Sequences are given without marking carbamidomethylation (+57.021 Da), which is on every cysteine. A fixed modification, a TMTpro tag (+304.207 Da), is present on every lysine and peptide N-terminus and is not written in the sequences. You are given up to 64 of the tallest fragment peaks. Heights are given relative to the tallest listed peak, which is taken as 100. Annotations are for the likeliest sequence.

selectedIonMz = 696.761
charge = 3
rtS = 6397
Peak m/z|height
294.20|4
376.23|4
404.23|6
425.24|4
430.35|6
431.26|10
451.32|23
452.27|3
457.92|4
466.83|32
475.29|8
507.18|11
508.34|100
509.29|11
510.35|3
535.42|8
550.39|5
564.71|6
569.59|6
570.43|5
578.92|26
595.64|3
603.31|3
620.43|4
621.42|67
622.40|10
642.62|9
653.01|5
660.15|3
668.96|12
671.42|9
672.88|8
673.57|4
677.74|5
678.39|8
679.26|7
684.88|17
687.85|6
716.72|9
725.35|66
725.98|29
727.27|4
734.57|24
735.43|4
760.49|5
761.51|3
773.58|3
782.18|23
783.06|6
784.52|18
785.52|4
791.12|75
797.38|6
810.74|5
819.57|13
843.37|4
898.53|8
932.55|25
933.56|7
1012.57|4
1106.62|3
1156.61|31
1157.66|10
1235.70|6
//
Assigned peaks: y1 451.32, y2 508.34, y3 621.42, y6 932.55, y6++ 466.83, y10++ 653.01, b1 404.23, b2 475.29, b4 671.42, b5 784.52, b6 898.53, b7 1012.57, b7++ 507.18, b8++ 535.42, b9 1156.61, b9++ 578.92, b13++ 791.12, b14++ 819.57, b10-H2O 1235.70, b11-H2O++ 668.96, b12-H2O++ 725.35, b13-H2O++ 782.18, a1 376.23, y4 or b12++ 734.57, y1 M+1 452.27, y2 M+1 509.29, y3 M+1 622.40, b5 M+1 785.52, y6 M+1 933.56, b9 M+1 1157.66
Plausible peptides:
  VAPVINNGSPTILGK | 99%
PTMs: only the fixed ones
Elemental formula: C82[13C]14H164N20[15N]4O26
Bonds covered: 11 of 14
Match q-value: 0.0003
Protein's organism: Homo sapiens
Precursor neutral mass: 2087.261 Da
Residues whose order the peaks leave open: P3-V4, P10-I12

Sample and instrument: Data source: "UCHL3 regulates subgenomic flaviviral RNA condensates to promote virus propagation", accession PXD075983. The analysed material came from Homo sapiens. Digestion of the proteins employed trypsin. Instrument and fragmentation method: Q Exactive HF, CID. Fragment masses are of low resolution, good to about 0.5 m/z.